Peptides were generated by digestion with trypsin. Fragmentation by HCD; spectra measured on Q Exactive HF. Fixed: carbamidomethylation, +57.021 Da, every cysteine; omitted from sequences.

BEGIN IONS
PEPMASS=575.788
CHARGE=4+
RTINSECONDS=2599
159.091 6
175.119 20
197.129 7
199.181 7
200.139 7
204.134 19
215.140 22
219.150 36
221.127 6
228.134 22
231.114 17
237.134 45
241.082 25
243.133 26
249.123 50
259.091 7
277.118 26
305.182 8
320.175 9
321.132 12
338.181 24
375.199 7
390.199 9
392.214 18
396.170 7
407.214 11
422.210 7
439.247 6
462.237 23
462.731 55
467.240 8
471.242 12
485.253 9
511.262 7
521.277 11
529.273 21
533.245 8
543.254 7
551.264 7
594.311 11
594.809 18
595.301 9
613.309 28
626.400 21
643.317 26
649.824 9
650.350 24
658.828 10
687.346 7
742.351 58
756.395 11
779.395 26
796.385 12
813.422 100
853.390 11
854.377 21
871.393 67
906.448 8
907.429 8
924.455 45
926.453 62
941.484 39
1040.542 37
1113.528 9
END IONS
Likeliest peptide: VHTFQEEIEFVQGLNHSTGK
ID confidence: 0.99
Alternatives: n/a
PTMs: none | Share of listed intensity explained: 75% | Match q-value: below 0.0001 | Measured neutral mass: 2299.123 Da
Ions assigned:
813.422,y8
871.393,b7
742.351,b6
462.731,y9-NH3++
249.123,int. TF
924.455,y9-NH3
237.134,b2
941.484,y9
1040.542,y10
613.309,b5
277.118,int. EF
643.317,y6
243.133,int. EI
241.082,int. EE-H2O
338.181,b3
462.237,y9-H2O++
228.134,int. VQ
215.140,int. EI-CO
854.377,b7-NH3
529.273,y5
204.134,y2
392.214,y4
231.114,int. TF-H2O
471.242,y9++
756.395,y7
407.214,y8++
853.390,b7-H2O
594.311,y11++
658.828,y12++
390.199,int. IEF
595.301,b5-H2O
320.175,b3-H2O
1113.528,b9
485.253,b4
649.824,y12-H2O++
467.240,b4-H2O
305.182,y3
511.262,y5-H2O
259.091,int. EE
200.139,int. VQ-CO
221.127,int. TF-CO